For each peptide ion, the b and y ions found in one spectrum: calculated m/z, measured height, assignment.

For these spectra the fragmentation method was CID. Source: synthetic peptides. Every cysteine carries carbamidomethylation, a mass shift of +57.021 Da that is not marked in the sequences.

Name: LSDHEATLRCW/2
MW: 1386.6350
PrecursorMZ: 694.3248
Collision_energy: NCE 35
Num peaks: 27
205.097 2 y1
316.150 2 b3
365.128 14 y2
368.184 3 y5^2
377.672 2 b7^2
403.703 2 y6^2
434.214 3 b8^2
453.209 21 b4
468.224 2 y7^2
512.265 11 b9^2
521.229 45 y3
536.753 67 y8^2
582.252 55 b5
592.280 70 b10^2
594.267 35 y9^2
634.313 33 y4
637.783 41 y10^2
653.289 26 b6
735.361 50 y5
754.337 11 b7
806.398 100 y6
867.421 17 b8
935.440 61 y7
1023.522 20 b9
1072.499 8 y8
1183.552 4 b10
1187.526 3 y9

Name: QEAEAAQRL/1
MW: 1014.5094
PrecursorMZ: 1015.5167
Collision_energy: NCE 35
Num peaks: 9
416.262 2 y3
487.299 1 y4
558.336 60 y5
600.262 3 b6
687.378 1 y6
728.321 2 b7
758.416 100 y7
884.422 43 b8
887.458 5 y8

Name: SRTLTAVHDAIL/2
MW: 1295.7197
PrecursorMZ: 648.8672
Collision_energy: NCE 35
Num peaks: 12
420.235 2 y8^2
433.746 5 b8^2
491.259 31 b9^2
526.778 100 b10^2
559.320 1 b5
568.309 6 y5
583.320 73 b11^2
630.357 7 b6
729.425 13 b7
866.484 4 b8
1052.548 2 b10
1053.594 1 y10

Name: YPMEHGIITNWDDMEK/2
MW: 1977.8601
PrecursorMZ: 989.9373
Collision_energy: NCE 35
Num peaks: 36
392.164 2 b3
407.196 13 y3
471.231 2 b8^2
521.206 10 b4
522.223 26 y4
632.798 2 y10^2
637.250 18 y5
658.265 25 b5
671.816 3 b11^2
715.287 9 b6
729.838 22 y12^2
786.843 13 b13^2
794.359 13 y13^2
823.329 17 y6
828.371 44 b7
852.363 2 b14^2
859.879 29 y14^2
908.406 45 y15^2
916.885 10 b15^2
937.372 21 y7
941.455 53 b8
1038.420 65 y8
1042.503 8 b9
1151.504 74 y9
1156.546 19 b10
1264.588 19 y10
1321.609 100 y11
1342.625 17 b11
1457.652 46 b12
1458.668 58 y12
1572.679 30 b13
1587.711 23 y13
1703.719 12 b14
1718.751 10 y14
1815.804 1 y15
1832.762 14 b15

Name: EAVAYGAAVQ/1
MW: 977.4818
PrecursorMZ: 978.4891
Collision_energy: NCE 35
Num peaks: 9
445.241 2 y5
534.256 1 b5
591.277 2 b6
608.304 9 y6
662.314 11 b7
679.341 7 y7
733.352 43 b8
778.409 2 y8
832.420 100 b9

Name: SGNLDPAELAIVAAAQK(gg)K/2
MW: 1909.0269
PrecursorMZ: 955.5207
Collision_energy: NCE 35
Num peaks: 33
372.188 6 b4
389.251 14 y2
487.215 26 b5
517.309 6 y3
584.267 1 b6
588.346 30 y4
655.305 9 b7
659.383 38 y5
712.417 24 y13^2
730.421 71 y6
769.930 15 y14^2
784.347 20 b8
826.473 10 y15^2
829.489 66 y7
882.468 3 b17^2
883.494 6 y16^2
897.431 21 b9
912.005 2 y17^2
942.573 27 y8
968.468 15 b10
1013.610 36 y9
1081.552 26 b11
1126.694 31 y10
1180.621 26 b12
1251.658 17 b13
1255.737 12 y11
1322.695 11 b14
1326.774 4 y12
1393.732 8 b15
1423.827 100 y13
1521.791 5 b16
1538.854 14 y14
1651.938 1 y15

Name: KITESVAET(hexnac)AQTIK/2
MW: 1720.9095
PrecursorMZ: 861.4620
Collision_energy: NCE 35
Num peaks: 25
343.234 2 b3
361.245 5 y3
429.732 3 b8^2
472.277 9 b4
489.303 12 y4
497.259 1 y7^2
532.777 3 y8^2
559.309 1 b5
560.340 8 y5
581.796 1 b9^2
617.314 6 b10^2
658.377 100 b6
729.414 22 b7
731.867 4 b12^2
788.409 6 b13^2
797.415 4 y13^2
993.510 15 y7
1064.547 40 y8
1162.584 2 b9
1163.615 10 y9
1250.647 20 y10
1379.690 3 y11
1480.738 14 y12
1575.811 6 b13
1593.822 1 y13

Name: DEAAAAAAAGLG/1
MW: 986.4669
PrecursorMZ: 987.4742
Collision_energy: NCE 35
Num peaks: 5
600.262 2 b7
671.299 5 b8
742.337 14 b9
799.358 23 b10
912.442 100 b11